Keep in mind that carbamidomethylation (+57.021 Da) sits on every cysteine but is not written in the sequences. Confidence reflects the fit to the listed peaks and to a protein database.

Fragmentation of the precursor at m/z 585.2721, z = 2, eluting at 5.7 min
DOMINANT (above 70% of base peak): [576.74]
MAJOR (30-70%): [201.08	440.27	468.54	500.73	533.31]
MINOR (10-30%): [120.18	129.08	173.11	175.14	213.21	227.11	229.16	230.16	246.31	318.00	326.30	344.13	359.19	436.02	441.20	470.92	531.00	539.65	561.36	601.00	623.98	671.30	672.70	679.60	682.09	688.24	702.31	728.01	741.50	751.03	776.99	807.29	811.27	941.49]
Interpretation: RSDELSFCR
Confidence in the match: high
Other possibilities: nothing close
Elemental formula: C47H76N16O17S
Intensity explained: 19%
Backbone bonds with an ion: 4 of 8
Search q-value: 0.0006
Observed mass: 1168.530 Da
What each peak is:
imm. F	120.18
a1	129.08
y1	175.14
b2-NH3	227.11
y2-NH3	318.00
b3	359.19
b6-NH3	671.30
y5	682.09
b6	688.24
y6	811.27

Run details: The protein sample was treated with trypsin for digestion. The instrument used was Orbitrap Fusion Lumos. Fragment masses are of low resolution, good to about 0.5 m/z.